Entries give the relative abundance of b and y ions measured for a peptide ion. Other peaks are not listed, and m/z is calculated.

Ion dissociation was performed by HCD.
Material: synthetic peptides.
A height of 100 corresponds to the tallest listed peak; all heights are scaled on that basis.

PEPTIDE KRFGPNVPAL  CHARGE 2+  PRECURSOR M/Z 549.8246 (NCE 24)
300.192:100 "y3"
799.457:93 "b7"
484.277:45 "b9(2+)"
448.759:21 "b8(2+)"
400.232:14 "b7(2+)"
700.389:5 "b6"
203.139:3 "y2"
132.102:2 "y1"
285.203:2 "b2"
399.260:2 "y4"
970.547:2 "y9"
489.293:1 "b4"
814.446:1 "y8"
967.547:1 "b9"

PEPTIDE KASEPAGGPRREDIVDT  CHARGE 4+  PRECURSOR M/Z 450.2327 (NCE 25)
560.288:100 "b16(3+)"
607.810:50 "y11(2+)"
521.946:44 "b15(3+)"
416.214:33 "b4"
120.066:29 "y1"
488.923:20 "b14(3+)"
451.229:17 "b13(3+)"
643.328:15 "y12(2+)"
461.572:11 "y13(3+)"
235.092:9 "y2"
691.855:9 "y13(2+)"
257.137:6 "b5(2+)"
513.267:5 "b5"
398.203:4 "b9(2+)"
200.139:3 "b2"
287.171:2 "b3"
579.299:2 "y10(2+)"
584.304:2 "b6"

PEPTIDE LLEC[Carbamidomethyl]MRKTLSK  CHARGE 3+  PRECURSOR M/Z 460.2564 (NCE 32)
576.797:100 "y9(2+)"
633.339:96 "y10(2+)"
234.145:19 "y2"
512.276:19 "y8(2+)"
147.113:13 "y1"
227.175:12 "b2"
347.229:4 "y3"
1023.544:4 "y8"
1032.533:4 "b8"
448.277:3 "y4"
516.770:2 "b8(2+)"
863.513:2 "y7"
576.372:1 "y5"
732.473:1 "y6"

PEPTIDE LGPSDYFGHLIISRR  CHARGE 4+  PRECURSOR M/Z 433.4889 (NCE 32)
732.391:100 "y12(2+)"
631.362:70 "y10(2+)"
549.830:55 "y9(2+)"
476.296:48 "y8(2+)"
688.875:42 "y11(2+)"
379.256:15 "y6(2+)"
175.119:14 "y1"
447.785:12 "y7(2+)"
171.113:11 "b2"
520.948:10 "y13(3+)"
298.859:6 "y7(3+)"
488.597:6 "y12(3+)"
421.244:5 "y10(3+)"
322.714:4 "y5(2+)"
531.336:4 "y4"
644.420:4 "y5"
366.889:3 "y9(3+)"
418.252:3 "y3"
459.586:3 "y11(3+)"
757.504:3 "y6"

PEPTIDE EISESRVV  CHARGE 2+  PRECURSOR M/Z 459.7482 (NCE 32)
676.362:100 "y6"
460.288:63 "y4"
589.330:19 "y5"
118.086:4 "y1"
243.134:4 "b2"
373.256:4 "y3"
217.155:2 "y2"
338.685:2 "y6(2+)"
789.446:2 "y7"